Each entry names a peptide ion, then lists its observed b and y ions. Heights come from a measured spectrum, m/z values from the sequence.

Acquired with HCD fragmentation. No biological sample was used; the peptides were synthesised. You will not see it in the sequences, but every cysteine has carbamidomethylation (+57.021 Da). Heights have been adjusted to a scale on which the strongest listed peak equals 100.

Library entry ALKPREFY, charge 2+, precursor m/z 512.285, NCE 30
182.081 4% [y1], 185.128 19% [b2], 313.223 7% [b3], 329.150 1% [y2], 420.224 32% [y6^2+],
421.748 2% [b7^2+], 458.192 7% [y3], 476.766 5% [y7^2+], 566.377 2% [b5], 614.293 12% [y4],
695.420 1% [b6], 711.346 100% [y5], 839.441 42% [y6], 842.488 3% [b7], 952.525 100% [y7]

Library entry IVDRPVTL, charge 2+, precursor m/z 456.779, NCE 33
132.102 14% [y1], 213.160 10% [b2], 233.150 15% [y2], 242.648 1% [b4^2+], 291.174 2% [b5^2+],
429.271 4% [y4], 484.288 6% [b4], 581.341 2% [b5], 585.372 15% [y5], 680.409 18% [b6],
700.399 100% [y6], 781.457 14% [b7], 799.467 72% [y7]

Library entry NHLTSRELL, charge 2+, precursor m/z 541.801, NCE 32
132.102 17% [y1], 245.186 11% [y2], 252.109 93% [b2], 309.184 2% [y5^2+], 355.191 2% [b6^2+],
365.193 19% [b3], 419.712 8% [b7^2+], 466.241 3% [b4], 476.254 5% [b8^2+], 484.780 31% [y8^2+],
530.330 3% [y4], 617.362 15% [y5], 718.409 95% [y6], 831.493 100% [y7], 838.417 3% [b7]

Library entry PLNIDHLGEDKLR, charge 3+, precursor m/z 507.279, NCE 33
175.119 37% [y1], 211.144 26% [b2], 266.166 3% [y4^2+], 288.203 6% [y2], 325.187 15% [b3],
345.682 24% [b6^2+], 402.224 2% [b7^2+], 415.740 8% [y7^2+], 416.298 26% [y3], 430.735 3% [b8^2+],
484.270 40% [y8^2+], 531.325 11% [y4], 541.783 23% [y9^2+], 553.298 15% [b5], 598.325 16% [y10^2+],
655.347 82% [y11^2+], 660.367 13% [y5], 690.357 19% [b6], 711.889 61% [y12^2+], 717.389 100% [y6],
803.441 3% [b7], 830.473 32% [y7], 967.532 11% [y8], 1082.559 11% [y9]

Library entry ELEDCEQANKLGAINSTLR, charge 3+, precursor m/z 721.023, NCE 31
175.119 13% [y1], 243.134 19% [b2], 288.203 2% [y2], 352.208 2% [y6^2+], 372.177 2% [b3],
389.251 6% [y3], 476.283 14% [y4], 536.827 9% [y10^2+], 590.326 56% [y5], 593.849 8% [y11^2+],
629.367 12% [y12^2+], 647.234 1% [b5], 693.397 11% [y13^2+], 703.410 26% [y6], 757.918 17% [y14^2+],
774.447 19% [y7], 831.468 100% [y8], 837.933 25% [y15^2+], 895.447 38% [y16^2+], 944.552 36% [y9],
959.968 39% [y17^2+], 975.372 2% [b8], 1072.647 5% [y10], 1186.690 5% [y11], 1257.727 4% [y12]

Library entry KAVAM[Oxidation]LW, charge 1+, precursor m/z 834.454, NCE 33
200.139 22% [b2], 205.097 29% [y1], 299.208 69% [b3], 318.181 61% [y2], 370.245 100% [b4],
465.217 20% [y3], 517.280 53% [b5], 536.254 12% [y4], 630.364 69% [b6], 635.322 4% [y5],
706.359 2% [y6]

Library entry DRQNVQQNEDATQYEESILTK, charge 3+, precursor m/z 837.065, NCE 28
147.113 15% [y1], 248.160 33% [y2], 272.135 10% [b2], 361.245 34% [y3], 371.186 5% [b6^2+],
400.194 7% [b3], 435.215 9% [b7^2+], 474.329 11% [y4], 492.236 11% [b8^2+], 514.237 22% [b4],
556.758 21% [b9^2+], 561.361 23% [y5], 613.305 84% [b5], 649.790 9% [b11^2+], 690.403 26% [y6],
700.313 7% [b12^2+], 741.364 80% [b6], 819.446 57% [y7], 845.874 7% [b14^2+], 869.422 49% [b7],
982.509 100% [y8], 1110.568 35% [y9], 1112.508 19% [b9], 1211.615 46% [y10], 1227.535 35% [b10],
1282.652 20% [y11], 1298.572 22% [b11], 1397.679 26% [y12], 1399.620 12% [b12], 1526.722 8% [y13],
1527.678 12% [b13], 1640.765 7% [y14]

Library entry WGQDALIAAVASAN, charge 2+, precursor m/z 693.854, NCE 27
204.098 100% [y2], 362.167 34% [y4], 372.167 17% [b3], 487.194 28% [b4], 532.273 44% [y6],
558.231 7% [b5], 603.310 22% [y7], 671.315 10% [b6], 784.399 35% [b7], 855.436 87% [b8],
926.473 13% [b9], 1025.542 27% [b10]

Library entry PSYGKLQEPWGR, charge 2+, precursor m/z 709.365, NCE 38
175.119 26% [y1], 185.092 40% [b2], 232.140 14% [y2], 348.155 8% [b3], 405.177 6% [b4],
418.220 6% [y3], 507.280 8% [y8^2+], 515.273 100% [y4], 533.272 9% [b5], 535.791 5% [y9^2+],
617.322 4% [y10^2+], 644.315 29% [y5], 646.356 6% [b6], 660.838 7% [y11^2+], 772.374 58% [y6],
885.458 86% [y7], 903.457 4% [b8], 1013.553 19% [y8], 1070.574 56% [y9], 1233.637 20% [y10],
1320.670 25% [y11]

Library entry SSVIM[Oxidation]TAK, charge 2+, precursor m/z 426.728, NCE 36
147.113 38% [y1], 175.071 51% [b2], 218.150 37% [y2], 274.140 4% [b3], 290.162 5% [y5^2+],
319.198 74% [y3], 466.233 73% [y4], 579.317 100% [y5], 678.385 25% [y6], 765.417 4% [y7]

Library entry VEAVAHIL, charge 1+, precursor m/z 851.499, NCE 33
229.118 9% [b2], 245.186 3% [y2], 300.155 30% [b3], 382.245 47% [y3], 399.224 10% [b4],
453.282 19% [y4], 470.261 14% [b5], 552.350 4% [y5], 607.320 100% [b6], 623.388 6% [y6],
720.404 43% [b7]